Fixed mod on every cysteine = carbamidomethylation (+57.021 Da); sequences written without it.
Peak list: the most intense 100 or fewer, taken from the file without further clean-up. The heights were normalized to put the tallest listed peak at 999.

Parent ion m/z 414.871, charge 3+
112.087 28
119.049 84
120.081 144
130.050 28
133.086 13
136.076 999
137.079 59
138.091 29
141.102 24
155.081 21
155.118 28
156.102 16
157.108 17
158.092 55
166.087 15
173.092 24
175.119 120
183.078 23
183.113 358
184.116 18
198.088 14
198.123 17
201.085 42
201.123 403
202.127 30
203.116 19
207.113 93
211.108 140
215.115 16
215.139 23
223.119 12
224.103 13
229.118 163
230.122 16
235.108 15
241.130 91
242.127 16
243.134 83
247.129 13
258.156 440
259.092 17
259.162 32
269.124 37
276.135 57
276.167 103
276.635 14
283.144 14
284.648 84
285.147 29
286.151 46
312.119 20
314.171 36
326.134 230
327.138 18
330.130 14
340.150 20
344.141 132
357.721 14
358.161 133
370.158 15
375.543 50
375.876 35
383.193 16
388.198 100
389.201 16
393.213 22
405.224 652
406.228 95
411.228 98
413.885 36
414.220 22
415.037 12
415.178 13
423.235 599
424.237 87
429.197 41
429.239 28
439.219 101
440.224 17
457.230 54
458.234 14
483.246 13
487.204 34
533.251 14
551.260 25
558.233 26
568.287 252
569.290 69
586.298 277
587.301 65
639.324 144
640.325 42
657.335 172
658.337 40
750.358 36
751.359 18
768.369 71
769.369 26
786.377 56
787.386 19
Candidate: EVDLEAYFTR
How sure: 99%
Close rivals: none
Mods: none; Calculated monoisotopic mass: 1241.5928 Da; Matched intensity: 80%; Cleavages seen: 8 of 9; Protein match: Tubulointerstitial nephritis antigen (TINAG, Q9UJW2); Protein positions: 28-37; Residues the ladder does not order: E1-V2
Annotation:
mz,ion
112.087,Imm-R-17
120.081,Imm-F
136.076,Imm-Y
137.079,Imm-Y M+1
157.108,y1-18
158.092,y1-17
173.092,int(EA-28)
175.119,y1
183.078,int(EA-18)
201.085,int(EA)
201.123,a2
202.127,a2 M+1
203.116,y3-18^2
207.113,int(AY-28)
211.108,b2-18
215.139,int(LE-28)
229.118,b2
230.122,b2 M+1
235.108,int(AY)
243.134,int(LE)
258.156,y2-18
259.162,y2-18 M+1
276.167,y2
284.648,y4-18^2
285.147,y4-18^2 M+1
314.171,int(LEA)
326.134,b3-18
327.138,b3-18 M+1
340.150,int(DLE-18)
344.141,b3
358.161,int(DLE)
405.224,y3-18
406.228,y3-18 M+1
423.235,y3
424.237,y3 M+1
429.197,int(DLEA)
439.219,b4-18
440.224,b4-18 M+1
457.230,b4
458.234,b4 M+1
568.287,y4-18
569.290,y4-18 M+1
586.298,y4
587.301,y4 M+1
639.324,y5-18
640.325,y5-18 M+1
657.335,y5
658.337,y5 M+1
768.369,y6-18
769.369,y6-18 M+1
786.377,y6
787.386,y6 M+1

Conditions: The sample was obtained from Homo sapiens. Protease used: trypsin. Fragmentation = HCD.